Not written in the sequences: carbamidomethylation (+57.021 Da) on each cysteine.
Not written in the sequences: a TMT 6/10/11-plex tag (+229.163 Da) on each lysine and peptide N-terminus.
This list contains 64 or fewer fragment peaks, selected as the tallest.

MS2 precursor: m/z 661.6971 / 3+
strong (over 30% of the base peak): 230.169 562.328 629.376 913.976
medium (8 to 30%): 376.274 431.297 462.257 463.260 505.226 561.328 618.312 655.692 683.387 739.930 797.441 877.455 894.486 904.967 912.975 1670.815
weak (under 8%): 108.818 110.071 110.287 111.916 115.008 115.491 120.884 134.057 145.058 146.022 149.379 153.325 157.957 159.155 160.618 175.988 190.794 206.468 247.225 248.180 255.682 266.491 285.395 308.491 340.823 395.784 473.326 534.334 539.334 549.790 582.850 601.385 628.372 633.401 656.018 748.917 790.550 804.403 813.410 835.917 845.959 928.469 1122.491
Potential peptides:
  CDISNSSEAGKK, secure, 99%
Chemical formula: C74[13C]12H146N19[15N]3O28S
Monoisotopic mass: 1982.0711 Da
Explained intensity: 29%
Bonds covered: 8 of 11
Observed mass: 1982.069 Da
Residues whose order the peaks leave open: S4-N5, S7-E8, G10-K11
Labelled peaks:
m/z 230.169: whole tag
m/z 376.274: y1
m/z 395.784: y3²⁺
m/z 431.297: y4²⁺
m/z 505.226: b2
m/z 539.334: y6²⁺
m/z 582.850: y7²⁺
m/z 618.312: b3
m/z 655.692: p-H2O³⁺
m/z 656.018: p-NH3³⁺
m/z 683.387: y9²⁺
m/z 739.930: y10²⁺
m/z 790.550: y3
m/z 797.441: y11²⁺
m/z 804.403: b11²⁺
m/z 1122.491: b8

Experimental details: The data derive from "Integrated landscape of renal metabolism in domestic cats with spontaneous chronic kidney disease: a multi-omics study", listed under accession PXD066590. Organism of origin: Felis catus. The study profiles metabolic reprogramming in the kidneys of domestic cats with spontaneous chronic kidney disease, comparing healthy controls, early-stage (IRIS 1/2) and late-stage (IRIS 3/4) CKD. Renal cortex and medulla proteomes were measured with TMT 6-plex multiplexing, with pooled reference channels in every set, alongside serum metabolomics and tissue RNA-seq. Conditions of this sample: material: kidney cortex. Protein cleavage by trypsin. The mass spectrometer was Orbitrap Fusion Lumos.